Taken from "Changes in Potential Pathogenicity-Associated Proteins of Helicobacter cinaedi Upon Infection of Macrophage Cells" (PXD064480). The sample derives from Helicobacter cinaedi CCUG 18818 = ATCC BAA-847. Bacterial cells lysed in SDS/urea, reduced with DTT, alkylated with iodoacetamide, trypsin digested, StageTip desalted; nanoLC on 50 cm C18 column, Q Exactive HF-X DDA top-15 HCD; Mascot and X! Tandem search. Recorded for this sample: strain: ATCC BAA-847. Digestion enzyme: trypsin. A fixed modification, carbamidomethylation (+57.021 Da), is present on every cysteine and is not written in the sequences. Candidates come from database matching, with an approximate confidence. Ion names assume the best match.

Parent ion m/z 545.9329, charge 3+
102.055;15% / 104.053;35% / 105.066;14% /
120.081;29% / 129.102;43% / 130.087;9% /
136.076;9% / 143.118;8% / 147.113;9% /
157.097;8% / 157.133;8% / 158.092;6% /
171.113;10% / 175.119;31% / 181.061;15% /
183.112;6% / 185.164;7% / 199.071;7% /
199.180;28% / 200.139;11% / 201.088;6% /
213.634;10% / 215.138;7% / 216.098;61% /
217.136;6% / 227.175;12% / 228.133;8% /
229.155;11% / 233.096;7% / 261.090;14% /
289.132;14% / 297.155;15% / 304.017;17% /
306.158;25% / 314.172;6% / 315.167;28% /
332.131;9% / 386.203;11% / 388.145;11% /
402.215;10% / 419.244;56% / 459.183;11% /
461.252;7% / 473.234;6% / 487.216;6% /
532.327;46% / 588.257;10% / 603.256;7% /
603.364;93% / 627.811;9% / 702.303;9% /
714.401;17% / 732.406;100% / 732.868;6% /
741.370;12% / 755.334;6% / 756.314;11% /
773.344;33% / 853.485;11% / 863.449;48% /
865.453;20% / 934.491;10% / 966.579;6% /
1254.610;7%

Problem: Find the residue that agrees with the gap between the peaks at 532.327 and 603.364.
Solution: For a gap of 71.037, the match is alanine (A), with residue mass 71.037.

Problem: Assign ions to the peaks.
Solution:
* 102.06 = immonium E
* 104.05 = immonium M
* 143.12 = internal-VA-CO
* 158.09 = y1-NH3
* 171.11 = internal-VA
* 175.12 = y1
* 199.07 = b2-NH3
* 199.18 = internal-IL-CO
* 200.14 = internal-QV-CO
* 201.09 = internal-EA
* 216.10 = b2
* 227.18 = internal-IL
* 228.13 = internal-QV
* 233.10 = internal-ME-CO
* 261.09 = internal-ME
* 289.13 = y2-NH3
* 297.16 = b3-H2O
* 306.16 = y2
* 314.17 = internal-EAI
* 315.17 = b3
* 386.20 = b4
* 388.15 = internal-ASDN
* 402.22 = y3-NH3
* 419.24 = y3
* 473.23 = b5
* 532.33 = y4
* 588.26 = b6
* 603.36 = y5
* 702.30 = b7
* 714.40 = y6-H2O
* 732.41 = y6
* 755.33 = b8-H2O
* 756.31 = b8-NH3
* 773.34 = b8
* 863.45 = y7
* 934.49 = y8

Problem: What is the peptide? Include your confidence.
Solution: SQVASDNAMEAILMR
ID confidence: 99%

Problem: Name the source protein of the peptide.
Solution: Phosphate ABC transporter substrate-binding protein (HCBAA847_0507, A0AAI8QGH7), residues 68 to 82.

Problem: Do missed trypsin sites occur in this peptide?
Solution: No, none.

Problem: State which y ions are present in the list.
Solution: y1, y2, y3, y4, y5, y6, y7 and y8.

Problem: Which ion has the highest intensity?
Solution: m/z 732.406 represents y6, namely the last 6 residues (EAILMR), charge 1+.